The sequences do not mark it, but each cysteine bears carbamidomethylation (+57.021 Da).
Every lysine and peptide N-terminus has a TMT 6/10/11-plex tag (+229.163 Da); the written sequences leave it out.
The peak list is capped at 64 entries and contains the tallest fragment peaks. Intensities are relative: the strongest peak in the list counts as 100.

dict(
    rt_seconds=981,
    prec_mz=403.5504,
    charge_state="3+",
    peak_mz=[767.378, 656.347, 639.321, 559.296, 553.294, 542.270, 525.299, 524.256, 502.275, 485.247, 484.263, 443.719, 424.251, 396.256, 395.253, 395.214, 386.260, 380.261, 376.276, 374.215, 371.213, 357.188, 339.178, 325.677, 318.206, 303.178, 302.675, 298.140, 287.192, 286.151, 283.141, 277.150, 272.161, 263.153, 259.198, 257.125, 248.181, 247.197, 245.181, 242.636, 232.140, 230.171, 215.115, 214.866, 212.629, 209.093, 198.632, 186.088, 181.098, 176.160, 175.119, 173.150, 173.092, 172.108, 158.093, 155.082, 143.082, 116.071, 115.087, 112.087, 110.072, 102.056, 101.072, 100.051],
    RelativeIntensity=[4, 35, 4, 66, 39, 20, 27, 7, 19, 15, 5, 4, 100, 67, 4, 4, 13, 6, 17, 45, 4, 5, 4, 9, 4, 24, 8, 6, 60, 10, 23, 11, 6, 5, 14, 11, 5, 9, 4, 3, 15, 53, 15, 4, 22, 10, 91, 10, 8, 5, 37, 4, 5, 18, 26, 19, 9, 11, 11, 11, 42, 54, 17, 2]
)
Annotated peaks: 175.12 is y1; 232.14 is y2; 303.18 is y3; 374.22 is y4; 502.28 is y5; 559.30 is y6; 656.35 is y7; 287.19 is b1; 424.25 is b2; 212.63 is b2++; 553.29 is b3; 277.15 is b3++; 325.68 is b4++; 158.09 is y1-NH3; 215.12 is y2-NH3; 286.15 is y3-NH3; 357.19 is y4-NH3; 485.25 is y5-NH3; 542.27 is y6-NH3; 639.32 is y7-NH3; 767.38 is y8-H2O; 259.20 is a1; 396.26 is a2; 525.30 is a3; 115.09 is internal AA-CO; 143.08 is internal AA; 155.08 is internal PG; 186.09 is internal GQ; 257.13 is internal GQA; 283.14 is internal PGQ; 101.07 is imm(Q); 102.06 is imm(E); 110.07 is imm(H); 112.09 is imm(R-NH3); 230.17 is whole tag
Likeliest peptide: GHEPGQAAGR
Confidence: 0.99
Formula: C47[13C]4H82N17[15N]O16 | Matched intensity: 78% | Bonds covered: 9 of 9 | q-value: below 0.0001 | Source protein: Exportin-4 (Xpo4, Q9ESJ0) | Location: 938-947 | Taxon: Mus musculus | Order not shown by the fragments: none

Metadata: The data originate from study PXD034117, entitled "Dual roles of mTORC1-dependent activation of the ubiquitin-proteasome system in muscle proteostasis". Sample: Mus musculus. The sample: material: skeletal muscle. Digestion: trypsin. Instrument: Q Exactive HF.